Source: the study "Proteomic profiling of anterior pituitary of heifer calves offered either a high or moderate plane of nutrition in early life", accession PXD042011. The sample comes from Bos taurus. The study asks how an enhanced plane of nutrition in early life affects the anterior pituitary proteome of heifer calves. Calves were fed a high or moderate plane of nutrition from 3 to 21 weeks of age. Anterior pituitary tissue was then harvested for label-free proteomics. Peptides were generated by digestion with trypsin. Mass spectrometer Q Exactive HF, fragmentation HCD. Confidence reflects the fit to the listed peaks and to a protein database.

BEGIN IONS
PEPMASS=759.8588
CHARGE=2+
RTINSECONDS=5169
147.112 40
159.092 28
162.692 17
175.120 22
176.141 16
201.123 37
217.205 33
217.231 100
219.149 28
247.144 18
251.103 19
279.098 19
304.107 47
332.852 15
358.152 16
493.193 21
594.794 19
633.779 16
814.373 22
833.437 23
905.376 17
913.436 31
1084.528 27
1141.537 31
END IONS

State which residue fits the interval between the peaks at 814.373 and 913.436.
The observed gap, 99.063, agrees with the residue mass of valine (V), 99.068.

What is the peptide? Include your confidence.
1. YDVDIVEEYFAR, 99%

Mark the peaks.
175.120 y1, 251.103 a2, 279.098 b2, 493.193 b4, 814.373 y6, 913.436 y7, 1141.537 y9

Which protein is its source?
Ubiquitin protein ligase E3 component n-recognin 4 (UBR4, A0AAA9TU63), residues 1151 to 1162.

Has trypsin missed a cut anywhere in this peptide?
No site was missed.

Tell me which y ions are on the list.
y1, y6, y7 and y9.

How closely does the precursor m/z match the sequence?
From the calculated m/z, 759.8592, an error of -0.5 ppm follows.